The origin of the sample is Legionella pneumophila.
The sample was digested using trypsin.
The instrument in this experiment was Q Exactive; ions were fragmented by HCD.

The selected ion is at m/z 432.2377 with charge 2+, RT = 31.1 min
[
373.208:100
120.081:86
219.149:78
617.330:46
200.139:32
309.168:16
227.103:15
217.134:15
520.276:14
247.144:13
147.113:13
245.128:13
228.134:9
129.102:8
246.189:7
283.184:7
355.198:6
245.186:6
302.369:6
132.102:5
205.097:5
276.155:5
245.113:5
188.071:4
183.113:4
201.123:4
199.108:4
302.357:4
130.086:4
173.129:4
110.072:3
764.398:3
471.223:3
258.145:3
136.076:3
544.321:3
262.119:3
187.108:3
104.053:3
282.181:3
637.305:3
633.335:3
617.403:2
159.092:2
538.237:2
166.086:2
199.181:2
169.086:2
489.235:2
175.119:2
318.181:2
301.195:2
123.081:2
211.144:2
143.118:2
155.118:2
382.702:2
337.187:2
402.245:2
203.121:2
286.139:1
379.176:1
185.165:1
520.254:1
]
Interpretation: VFPFPEK (prob. 99%)
Modified residues: none
Elemental formula: C44H62N8O10
Error: +2.3 ppm
Matched intensity: 73%
Cleavages seen: 6 of 6
Termini: one end was not made by the enzyme
Residues whose order the peaks leave open: none
Peak assignments:
[
373.208:100 y3
120.081:86 imm(F)
219.149:78 a2
617.330:46 y5
200.139:32 unknown
309.168:16 y5^2+
227.103:15 int PE
217.134:15 int FP-CO
520.276:14 y4
247.144:13 b2
147.113:13 y1
245.128:13 int FP
228.134:9 unknown
129.102:8 y1-H2O
246.189:7 unknown
283.184:7 unknown
355.198:6 y3-H2O
245.186:6 unknown
302.369:6 unknown
132.102:5 unknown
205.097:5 unknown
276.155:5 y2
245.113:5 unknown
188.071:4 unknown
183.113:4 unknown
201.123:4 unknown
199.108:4 int PE-CO
302.357:4 unknown
130.086:4 y1-NH3
173.129:4 unknown
110.072:3 unknown
764.398:3 y6
471.223:3 int PFPE
258.145:3 y2-H2O
136.076:3 unknown
544.321:3 unknown
262.119:3 unknown
187.108:3 unknown
104.053:3 unknown
282.181:3 unknown
637.305:3 unknown
633.335:3 unknown
617.403:2 unknown
159.092:2 unknown
538.237:2 unknown
166.086:2 unknown
199.181:2 unknown
169.086:2 unknown
489.235:2 unknown
175.119:2 unknown
318.181:2 unknown
301.195:2 unknown
123.081:2 unknown
211.144:2 unknown
143.118:2 unknown
155.118:2 unknown
382.702:2 y6^2+
337.187:2 unknown
402.245:2 unknown
203.121:2 unknown
286.139:1 unknown
379.176:1 unknown
185.165:1 unknown
520.254:1 unknown
]